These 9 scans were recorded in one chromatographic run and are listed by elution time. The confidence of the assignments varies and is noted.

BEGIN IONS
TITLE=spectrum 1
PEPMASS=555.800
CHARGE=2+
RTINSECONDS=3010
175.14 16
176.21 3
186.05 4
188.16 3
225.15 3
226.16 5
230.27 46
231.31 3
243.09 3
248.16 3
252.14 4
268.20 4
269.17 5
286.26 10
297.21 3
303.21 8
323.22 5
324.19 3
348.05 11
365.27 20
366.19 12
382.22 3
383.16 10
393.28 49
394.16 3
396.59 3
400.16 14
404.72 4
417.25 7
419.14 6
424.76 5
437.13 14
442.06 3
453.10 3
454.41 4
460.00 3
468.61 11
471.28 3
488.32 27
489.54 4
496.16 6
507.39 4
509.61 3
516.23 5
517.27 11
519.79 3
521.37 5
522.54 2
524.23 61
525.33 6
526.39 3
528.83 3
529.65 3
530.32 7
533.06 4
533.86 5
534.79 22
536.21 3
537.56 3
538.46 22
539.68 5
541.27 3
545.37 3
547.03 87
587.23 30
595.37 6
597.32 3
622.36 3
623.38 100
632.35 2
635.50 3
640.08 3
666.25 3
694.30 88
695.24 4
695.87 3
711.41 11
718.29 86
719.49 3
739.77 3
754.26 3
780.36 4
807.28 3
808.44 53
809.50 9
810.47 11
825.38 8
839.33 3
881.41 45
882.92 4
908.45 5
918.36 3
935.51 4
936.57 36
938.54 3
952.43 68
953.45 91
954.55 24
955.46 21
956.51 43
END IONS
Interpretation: [+229.1629]-YMVANQR
Confidence in the match: 99%
Calculated monoisotopic mass: 1109.5855 Da
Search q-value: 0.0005
Protein: SPFH/Band 7/PHB domain protein (PAPYR_7212, A0ABQ8UFV8)
Peaks accounted for:
y1	175.14
y2	303.21
y3	417.25
y4	488.32
y5	587.23
y6	718.29
b1	393.28
b2	524.23
b3	623.38
b4	694.30
b5	808.44
b6	936.57
y2-NH3	286.26
y3-NH3	400.16
y4-NH3	471.28
a1	365.27
a3	595.37
p-H2O^2	547.03
b1 isotope	394.16
b2 isotope	525.33
b4 isotope	695.24
b5 isotope	809.50

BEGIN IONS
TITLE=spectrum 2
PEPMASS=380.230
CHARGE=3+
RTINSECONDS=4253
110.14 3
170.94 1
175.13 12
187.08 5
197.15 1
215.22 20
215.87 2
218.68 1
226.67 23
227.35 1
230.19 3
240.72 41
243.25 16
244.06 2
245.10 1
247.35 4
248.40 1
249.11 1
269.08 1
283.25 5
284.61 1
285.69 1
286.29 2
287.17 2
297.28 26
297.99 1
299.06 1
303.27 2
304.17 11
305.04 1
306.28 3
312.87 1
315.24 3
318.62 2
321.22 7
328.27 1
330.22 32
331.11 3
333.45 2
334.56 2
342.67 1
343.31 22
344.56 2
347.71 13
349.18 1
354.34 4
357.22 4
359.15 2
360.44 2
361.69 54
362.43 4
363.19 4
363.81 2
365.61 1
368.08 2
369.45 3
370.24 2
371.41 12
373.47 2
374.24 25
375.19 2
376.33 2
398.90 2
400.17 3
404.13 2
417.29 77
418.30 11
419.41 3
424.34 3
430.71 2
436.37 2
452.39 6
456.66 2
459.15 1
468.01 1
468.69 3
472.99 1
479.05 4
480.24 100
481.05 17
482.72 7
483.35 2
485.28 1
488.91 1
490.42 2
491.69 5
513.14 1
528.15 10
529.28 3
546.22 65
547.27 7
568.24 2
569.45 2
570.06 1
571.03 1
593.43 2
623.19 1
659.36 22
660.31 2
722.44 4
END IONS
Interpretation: [+229.1629]-HLLEIER
Confidence in the match: 40%
Alternative assignments: [+229.1629]-HLLEEIR (35%)
Peaks accounted for for the first candidate:
y1	175.13
y2	304.17
y3	417.29
y4	546.22
y5	659.36
y5^2	330.22
b2	480.24
b2^2	240.72
b3	593.43
b3^2	297.28
b4	722.44
b4^2	361.69
y3-NH3	400.17
a2	452.39
p-H2O^3	374.24
imm(H)	110.14
b2 isotope	481.05
y4 isotope	547.27
y5 isotope	660.31

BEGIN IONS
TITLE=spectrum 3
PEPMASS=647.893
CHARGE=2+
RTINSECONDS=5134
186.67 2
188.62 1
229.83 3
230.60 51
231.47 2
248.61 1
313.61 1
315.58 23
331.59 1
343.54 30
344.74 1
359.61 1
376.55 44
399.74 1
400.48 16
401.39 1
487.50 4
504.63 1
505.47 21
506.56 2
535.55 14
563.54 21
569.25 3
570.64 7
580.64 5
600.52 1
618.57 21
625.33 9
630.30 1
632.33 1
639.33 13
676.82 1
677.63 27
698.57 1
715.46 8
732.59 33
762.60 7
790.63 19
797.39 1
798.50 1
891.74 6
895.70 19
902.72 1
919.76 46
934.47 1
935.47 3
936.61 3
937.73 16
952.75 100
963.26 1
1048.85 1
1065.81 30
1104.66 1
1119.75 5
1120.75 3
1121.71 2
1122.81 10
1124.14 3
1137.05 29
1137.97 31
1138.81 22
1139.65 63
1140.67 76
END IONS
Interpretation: [+229.1629]-IGYNLEK[+229.1629]
Confidence in the match: 99%
Calculated monoisotopic mass: 1293.7698 Da
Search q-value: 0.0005
Peaks accounted for:
y1	376.55
y2	505.47
y3	618.57
y4	732.59
y5	895.70
y6	952.75
b1	343.54
b2	400.48
b3	563.54
b4	677.63
b5	790.63
b6	919.76
y2-H2O	487.50
y4-NH3	715.46
a1	315.58
a3	535.55
a5	762.60
a6	891.74
p-H2O^2	639.33
b2 isotope	401.39
y2 isotope	506.56

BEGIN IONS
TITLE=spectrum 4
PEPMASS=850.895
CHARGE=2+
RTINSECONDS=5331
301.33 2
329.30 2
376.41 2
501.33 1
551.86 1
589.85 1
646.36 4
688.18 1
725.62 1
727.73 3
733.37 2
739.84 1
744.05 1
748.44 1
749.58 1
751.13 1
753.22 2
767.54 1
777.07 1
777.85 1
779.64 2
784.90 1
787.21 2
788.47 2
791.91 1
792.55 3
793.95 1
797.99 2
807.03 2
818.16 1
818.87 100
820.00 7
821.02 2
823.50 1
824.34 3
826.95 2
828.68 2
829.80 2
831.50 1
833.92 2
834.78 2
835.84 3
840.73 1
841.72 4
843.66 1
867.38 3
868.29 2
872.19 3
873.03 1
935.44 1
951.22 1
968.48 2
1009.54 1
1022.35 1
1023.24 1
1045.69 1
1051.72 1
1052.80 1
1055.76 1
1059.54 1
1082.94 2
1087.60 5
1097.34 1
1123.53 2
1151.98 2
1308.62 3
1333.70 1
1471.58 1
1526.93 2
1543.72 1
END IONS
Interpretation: [+229.1629]-VAGM[+15.9949]EC[+57.0215]EEFVER
Confidence in the match: 90%
Calculated monoisotopic mass: 1699.7748 Da
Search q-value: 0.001
Peaks accounted for:
a8	1123.53

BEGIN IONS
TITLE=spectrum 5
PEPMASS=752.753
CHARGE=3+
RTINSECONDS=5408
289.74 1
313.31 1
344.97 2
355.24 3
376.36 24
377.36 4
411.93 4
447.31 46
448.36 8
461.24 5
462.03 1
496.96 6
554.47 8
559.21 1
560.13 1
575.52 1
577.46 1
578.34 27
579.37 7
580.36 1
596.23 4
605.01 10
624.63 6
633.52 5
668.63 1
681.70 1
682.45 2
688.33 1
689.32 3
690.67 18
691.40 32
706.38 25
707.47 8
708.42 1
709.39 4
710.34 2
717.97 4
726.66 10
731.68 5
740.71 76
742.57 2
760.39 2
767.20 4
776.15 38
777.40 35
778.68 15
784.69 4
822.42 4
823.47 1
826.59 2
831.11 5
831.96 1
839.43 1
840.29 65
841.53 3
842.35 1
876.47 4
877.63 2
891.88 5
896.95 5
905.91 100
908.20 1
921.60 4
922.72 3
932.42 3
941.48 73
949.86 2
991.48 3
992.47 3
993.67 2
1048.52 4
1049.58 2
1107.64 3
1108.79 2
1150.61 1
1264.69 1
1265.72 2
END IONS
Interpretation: [+229.1629]-QHTIIVADTGDVAQMAK[+229.1629]
Confidence in the match: 99%
Calculated monoisotopic mass: 2255.2349 Da
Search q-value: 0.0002
Protein: Transaldolase (PAPYR_925, A0ABQ8UW30)
Peaks accounted for:
y1	376.36
y2	447.31
y3	578.34
y4	706.38
y5	777.40
y6	876.47
y7	991.48
y8	1048.52
y12^2	717.97
b3	596.23
b4	709.39
b4^2	355.24
b5^2	411.93
b6	921.60
b6^2	461.24
b7	992.47
b8	1107.64
b8^2	554.47
b9^2	605.01
b10	1265.72
b11^2	690.67
b12^2	740.71
b13^2	776.15
b14^2	840.29
b15^2	905.91
b16^2	941.48
y1 isotope	377.36
y2 isotope	448.36
y4 isotope	707.47
b4 isotope	710.34
y6 isotope	877.63
b6 isotope	922.72
b7 isotope	993.67
y8 isotope	1049.58
b8 isotope	1108.79

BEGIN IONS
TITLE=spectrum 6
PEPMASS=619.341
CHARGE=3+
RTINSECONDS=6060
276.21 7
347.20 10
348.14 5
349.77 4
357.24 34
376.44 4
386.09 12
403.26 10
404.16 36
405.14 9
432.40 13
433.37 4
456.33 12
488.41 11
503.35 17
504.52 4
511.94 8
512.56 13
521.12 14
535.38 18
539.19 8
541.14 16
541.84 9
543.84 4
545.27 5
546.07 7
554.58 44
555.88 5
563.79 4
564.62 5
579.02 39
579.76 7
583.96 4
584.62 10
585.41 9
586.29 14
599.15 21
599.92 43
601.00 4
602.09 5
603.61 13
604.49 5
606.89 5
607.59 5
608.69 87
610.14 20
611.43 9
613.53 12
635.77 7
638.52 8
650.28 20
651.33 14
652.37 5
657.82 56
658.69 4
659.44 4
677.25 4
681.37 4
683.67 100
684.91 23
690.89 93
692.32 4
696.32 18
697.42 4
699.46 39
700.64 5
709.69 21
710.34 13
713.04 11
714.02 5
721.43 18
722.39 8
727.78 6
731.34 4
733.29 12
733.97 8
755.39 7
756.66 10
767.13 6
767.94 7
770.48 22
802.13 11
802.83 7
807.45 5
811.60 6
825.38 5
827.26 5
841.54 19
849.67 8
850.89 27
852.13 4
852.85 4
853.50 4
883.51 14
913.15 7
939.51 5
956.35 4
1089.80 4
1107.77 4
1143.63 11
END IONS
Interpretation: [+229.1629]-NLEIALMEPGRPMR
Confidence in the match: 99%
Calculated monoisotopic mass: 1855.0011 Da
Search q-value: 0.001
Protein: Proteasome subunit alpha type (PAPYR_8417, A0ABQ8UFB7)
Peaks accounted for:
y3	403.26
y9^2	543.84
y10^2	579.02
b3	586.29
b4	699.46
b5	770.48
b6	883.51
b8	1143.63
b13^2	841.54
y6-NH3	696.32
b4-H2O	681.37
y3-NH3 or b5^2	386.09
p-H2O^3	613.53
y6-NH3 isotope	697.42

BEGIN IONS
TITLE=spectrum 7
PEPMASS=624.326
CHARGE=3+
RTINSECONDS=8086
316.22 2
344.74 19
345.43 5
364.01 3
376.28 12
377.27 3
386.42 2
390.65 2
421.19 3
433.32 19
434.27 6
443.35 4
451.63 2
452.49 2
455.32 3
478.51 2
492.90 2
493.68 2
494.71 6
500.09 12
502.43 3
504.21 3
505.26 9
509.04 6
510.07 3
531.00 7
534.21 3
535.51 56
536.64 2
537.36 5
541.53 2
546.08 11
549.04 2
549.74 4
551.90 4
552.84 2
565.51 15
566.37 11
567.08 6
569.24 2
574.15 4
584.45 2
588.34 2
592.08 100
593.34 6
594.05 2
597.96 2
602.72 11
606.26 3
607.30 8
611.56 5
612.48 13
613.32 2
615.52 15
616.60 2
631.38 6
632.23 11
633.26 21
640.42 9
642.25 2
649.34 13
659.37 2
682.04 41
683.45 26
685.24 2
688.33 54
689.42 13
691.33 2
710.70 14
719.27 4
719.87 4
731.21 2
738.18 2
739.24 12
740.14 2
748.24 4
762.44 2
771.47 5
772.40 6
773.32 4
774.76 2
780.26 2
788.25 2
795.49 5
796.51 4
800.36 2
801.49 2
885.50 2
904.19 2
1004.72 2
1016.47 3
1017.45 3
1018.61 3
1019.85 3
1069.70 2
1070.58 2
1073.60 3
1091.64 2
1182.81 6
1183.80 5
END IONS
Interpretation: [+229.1629]-LMAWSWSMGSEK[+229.1629]
Confidence in the match: 99%
Calculated monoisotopic mass: 1869.9523 Da
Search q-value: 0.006
Protein: Alpha amylase (PAPYR_4149, A0ABQ8UMR9)
Peaks accounted for:
y1	376.28
y2	505.26
y3	592.08
y4	649.34
y5	780.26
b7^2	546.08
b9^2	640.42
y4-NH3	632.23
b8-H2O^2	602.72
b11-H2O^2	739.24
y1 isotope	377.27

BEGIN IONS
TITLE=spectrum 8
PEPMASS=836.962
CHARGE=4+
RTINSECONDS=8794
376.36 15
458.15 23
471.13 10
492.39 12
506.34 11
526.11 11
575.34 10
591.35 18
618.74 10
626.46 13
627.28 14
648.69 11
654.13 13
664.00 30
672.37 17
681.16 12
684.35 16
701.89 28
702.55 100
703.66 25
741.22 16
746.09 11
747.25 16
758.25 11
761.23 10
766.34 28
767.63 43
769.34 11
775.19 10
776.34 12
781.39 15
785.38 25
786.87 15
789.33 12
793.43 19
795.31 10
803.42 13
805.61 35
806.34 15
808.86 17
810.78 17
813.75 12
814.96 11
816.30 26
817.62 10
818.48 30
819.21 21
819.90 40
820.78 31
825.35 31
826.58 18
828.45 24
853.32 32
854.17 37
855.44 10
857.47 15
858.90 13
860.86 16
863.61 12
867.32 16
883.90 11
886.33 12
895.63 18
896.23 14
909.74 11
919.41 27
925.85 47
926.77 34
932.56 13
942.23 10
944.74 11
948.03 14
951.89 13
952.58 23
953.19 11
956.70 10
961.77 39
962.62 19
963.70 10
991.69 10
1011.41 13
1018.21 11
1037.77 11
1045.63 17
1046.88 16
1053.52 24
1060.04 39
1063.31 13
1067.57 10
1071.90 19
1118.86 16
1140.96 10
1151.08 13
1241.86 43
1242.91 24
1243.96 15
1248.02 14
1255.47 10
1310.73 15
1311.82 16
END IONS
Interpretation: [+229.1629]-EFFISPC[+57.0215]AEIAHK[+229.1629]DPVNIAGVVGIFR
Confidence in the match: 99%
Calculated monoisotopic mass: 3343.8157 Da
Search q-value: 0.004
Protein: Phosphatidylinositol phosphate kinase (PAPYR_7422, A0ABQ8UEF2)
Peaks accounted for:
y4	492.39
y5	591.35
y7	747.25
y8	818.48
y10	1045.63
y12	1241.86
y14^2	857.47
y15^2	925.85
y16^2	961.77
y17^2	1018.21
b2	506.34
b4	766.34
b5	853.32
b9	1310.73
b16^3	767.63
b17^3	805.61
y12 isotope	1242.91

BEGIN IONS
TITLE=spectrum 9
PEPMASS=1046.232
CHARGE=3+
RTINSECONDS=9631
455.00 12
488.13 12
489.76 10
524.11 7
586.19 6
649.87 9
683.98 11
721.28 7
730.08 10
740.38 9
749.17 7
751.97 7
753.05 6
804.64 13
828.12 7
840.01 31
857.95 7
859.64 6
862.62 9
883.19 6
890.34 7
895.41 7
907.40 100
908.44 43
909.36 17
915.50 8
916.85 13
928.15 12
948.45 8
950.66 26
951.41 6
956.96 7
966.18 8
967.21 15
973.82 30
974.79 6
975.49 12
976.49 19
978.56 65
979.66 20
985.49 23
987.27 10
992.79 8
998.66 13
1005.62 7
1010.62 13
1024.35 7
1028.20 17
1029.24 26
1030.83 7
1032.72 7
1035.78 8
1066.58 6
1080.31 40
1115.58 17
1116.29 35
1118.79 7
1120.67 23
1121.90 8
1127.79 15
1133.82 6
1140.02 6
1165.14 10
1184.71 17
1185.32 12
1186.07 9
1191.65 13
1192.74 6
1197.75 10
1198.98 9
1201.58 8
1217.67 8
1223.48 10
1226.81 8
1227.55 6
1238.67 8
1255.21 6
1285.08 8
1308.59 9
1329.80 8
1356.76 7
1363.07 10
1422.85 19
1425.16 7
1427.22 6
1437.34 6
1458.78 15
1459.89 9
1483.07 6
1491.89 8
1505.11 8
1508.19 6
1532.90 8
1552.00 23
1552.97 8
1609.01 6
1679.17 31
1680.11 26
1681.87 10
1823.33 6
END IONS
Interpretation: [+229.1629]-SFVSVILGGFGEGAGAPAVAAAAPTGEM[+15.9949]K[+229.1629]
Confidence in the match: 90%
Calculated monoisotopic mass: 3135.6680 Da
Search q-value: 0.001
Protein: NAD(P) transhydrogenase, mitochondrial (PAPYR_8461, B0F474)
Peaks accounted for:
y6	907.40
y7	978.56
y7^2	489.76
y9	1120.67
y10	1191.65
y13	1458.78
y13^2	730.08
y17^2	857.95
b6	862.62
b8	1032.72
b12	1422.85
b15^2	804.64
b16^2	840.01
b19^2	973.82
b22^2	1080.31
b23^2	1115.58
b14-H2O	1532.90
b21-H2O^2	1035.78
y6 isotope	908.44
y7 isotope	979.66
y10 isotope	1192.74
y13 isotope	1459.89

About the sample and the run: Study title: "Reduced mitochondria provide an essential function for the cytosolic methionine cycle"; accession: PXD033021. Sample origin: Paratrimastix pyriformis. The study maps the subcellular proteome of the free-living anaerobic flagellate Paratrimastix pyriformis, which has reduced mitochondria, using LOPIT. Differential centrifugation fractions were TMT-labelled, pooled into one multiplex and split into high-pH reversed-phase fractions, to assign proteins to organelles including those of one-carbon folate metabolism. Sample details: material: cells; tmt channels: differential centrifugation subcellular fractions (LOPIT). Digestion protease: trypsin. Instrument used: Orbitrap Fusion. Fragmentation used: CID. The fragment scans are low resolution (about ±0.5 m/z).